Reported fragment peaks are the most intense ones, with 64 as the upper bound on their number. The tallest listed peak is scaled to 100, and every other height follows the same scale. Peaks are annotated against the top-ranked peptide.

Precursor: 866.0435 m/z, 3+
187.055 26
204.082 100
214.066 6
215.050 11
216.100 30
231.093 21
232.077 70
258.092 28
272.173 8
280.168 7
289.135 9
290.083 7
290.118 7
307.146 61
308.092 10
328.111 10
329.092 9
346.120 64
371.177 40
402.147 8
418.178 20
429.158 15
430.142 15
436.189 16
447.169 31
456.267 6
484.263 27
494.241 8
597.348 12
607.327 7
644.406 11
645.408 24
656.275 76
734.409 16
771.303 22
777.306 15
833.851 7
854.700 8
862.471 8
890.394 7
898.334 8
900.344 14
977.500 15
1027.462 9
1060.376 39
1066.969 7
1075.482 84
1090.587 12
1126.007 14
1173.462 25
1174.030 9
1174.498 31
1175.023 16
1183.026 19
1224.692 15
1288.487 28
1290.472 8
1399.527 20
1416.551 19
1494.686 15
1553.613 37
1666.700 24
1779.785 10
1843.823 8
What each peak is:
- y2+ +C[+57.0215]K, 307.146
- y3+ +E, 436.189
- y5+ +GY, 656.275
- y6+ +D, 771.303
- y7+ +E, 900.344
- y8+ +C[+57.0215], 1060.376
- y9+ +I, 1173.462
- y10+ +D, 1288.487
- y11+ +Q, 1416.551
- y12+ +H, 1553.613
- y12++, 777.306
- y13+ +L, 1666.700
- y13++, 833.851
- y14+ +I, 1779.785
- y14++, 890.394
- y17++ +PC[+57.0215]I, 1075.482
- y18++ +T, 1126.007
- y19++ +N, 1183.026
- b2+ +C[+57.0215]A, 232.077
- b3+ +N, 346.120
- b4+ +T, 447.169
- y2-H2O+, 289.135
- y2-NH3+, 290.118
- y3-H2O+, 418.178
- y11-NH3+, 1399.527
- y17-NH3++, 1066.969
- y19-H2O++, 1174.030
- b2-H2O+, 214.066
- b3-H2O+, 328.111
- b3-NH3+, 329.092
- b4-H2O+, 429.158
- b4-NH3+, 430.142
- a2+, 204.082
- NT internal, 216.100
- PC[+57.0215] internal, 258.092
- C[+57.0215]E internal, 290.083
- PC[+57.0215]I internal, 371.177
- PC[+57.0215]II internal, 484.263
- LHQD internal, 494.241
- PC[+57.0215]IIL internal, 597.348
- PC[+57.0215]IILH internal, 734.409
Candidates:
#1 C[+57.0215]ANTPC[+57.0215]IILHQDIC[+57.0215]EDGYEC[+57.0215]K: 99%
Modifications: carbamidomethylation on C1, carbamidomethylation on C6, carbamidomethylation on C14 and carbamidomethylation on C20 | Calculated monoisotopic mass: 2595.0862 Da | Precursor mass error: +8.6 ppm | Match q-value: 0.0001 | Measured neutral mass: 2595.109 Da

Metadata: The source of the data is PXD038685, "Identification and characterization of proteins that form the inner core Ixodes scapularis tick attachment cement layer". Species listed for the study: Ixodes scapularis and Oryctolagus cuniculus. Sample conditions: extract: urea protein extract, trypsin digest. Digest: trypsin. MS/MS acquired on Q Exactive HF.